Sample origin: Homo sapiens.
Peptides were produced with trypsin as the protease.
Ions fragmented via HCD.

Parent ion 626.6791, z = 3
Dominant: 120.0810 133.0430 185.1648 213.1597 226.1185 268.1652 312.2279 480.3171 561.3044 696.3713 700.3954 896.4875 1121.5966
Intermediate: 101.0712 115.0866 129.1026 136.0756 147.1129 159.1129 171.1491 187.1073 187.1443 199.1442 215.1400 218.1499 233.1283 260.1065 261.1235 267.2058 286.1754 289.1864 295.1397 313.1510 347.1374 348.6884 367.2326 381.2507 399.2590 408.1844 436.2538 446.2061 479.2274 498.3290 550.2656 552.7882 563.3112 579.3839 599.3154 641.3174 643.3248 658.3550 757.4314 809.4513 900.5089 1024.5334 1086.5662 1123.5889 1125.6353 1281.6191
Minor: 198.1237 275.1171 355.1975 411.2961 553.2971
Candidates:
#1 VLVVSVC(+57.02)PQSLPYFAAK | secure
Modifications: carbamidomethylation on C7
Molecular formula: C88H140N20O23S
Monoisotopic mass: 1877.0121 Da
Backbone bonds with an ion: 15 of 16
Precursor neutral mass: 1877.015 Da
Order not shown by the fragments: V1-L2
Ion assignments: y1 147.11, y2 218.15, y3 289.19, y4 436.25, y5 599.32, y6 696.37, y6^2+ 348.69, y7 809.45, y8 896.49, y9 1024.53, y10 1121.60, y10^2+ 561.30, y11 1281.62, y11^2+ 641.32, b2 213.16, b3 312.23, b4 411.30, b5 498.33, b7 757.43, y1-H2O 129.10, y10-NH3^2+ 552.79, b5-H2O 480.32, b6-H2O 579.38, a2 185.16, int(VS-CO) 159.11, int(VV-CO) 171.15, int(VS) 187.11, int(PQ-CO) 198.12, int(VV) 199.14, int(PQ) 226.12, int(PY-CO) 233.13, int(VC(+57.02)) 260.11, int(PY) 261.12, int(VVS-H2O) 268.17, int(VVS) 286.18, int(PQS-H2O) 295.14, int(PQS) 313.15, int(SVC(+57.02)) 347.14, int(LVVS) 399.26, int(VSVC(+57.02)) 446.21, int(PYFA) 479.23, int(PYFAA) 550.27, imm. Q 101.07, imm. F 120.08, imm. C(cam) 133.04, imm. Y 136.08